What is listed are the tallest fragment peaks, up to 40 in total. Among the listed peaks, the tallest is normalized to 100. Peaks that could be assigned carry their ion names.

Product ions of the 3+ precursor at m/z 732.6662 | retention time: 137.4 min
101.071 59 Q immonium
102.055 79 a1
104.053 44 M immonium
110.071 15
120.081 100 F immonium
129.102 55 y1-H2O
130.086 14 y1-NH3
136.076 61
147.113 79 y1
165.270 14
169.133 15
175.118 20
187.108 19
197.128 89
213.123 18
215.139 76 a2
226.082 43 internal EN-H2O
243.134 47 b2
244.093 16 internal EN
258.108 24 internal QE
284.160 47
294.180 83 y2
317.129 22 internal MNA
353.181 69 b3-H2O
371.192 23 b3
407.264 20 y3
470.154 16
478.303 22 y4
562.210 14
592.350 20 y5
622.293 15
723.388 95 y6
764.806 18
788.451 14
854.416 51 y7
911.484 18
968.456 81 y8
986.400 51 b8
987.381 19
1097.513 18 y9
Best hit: ELQENQDEIENMMNAIFK
Match confidence: 99%
Competing matches: -
Elemental formula: C92H146N24O34S2
Monoisotopic mass: 2194.9875 Da
Mass error: -4.9 ppm
Explained intensity: 74%
Backbone bonds with an ion: 12 of 17
Protein's organism: Mus musculus

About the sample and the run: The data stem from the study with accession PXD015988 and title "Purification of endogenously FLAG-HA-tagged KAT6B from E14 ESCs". This one is from Mus musculus. Recorded for this sample: strain: E14 embryonic stem cells; material: nuclear extract; genotype: endogenous N-terminal FLAG-HA-tagged Kat6b; treatment: FLAG affinity purification, bait KAT6B; extract: anti-FLAG pull-down eluate, in-gel trypsin digest. The proteins had been digested by trypsin. The instrument in this experiment was Orbitrap Fusion Lumos; ions were fragmented by HCD.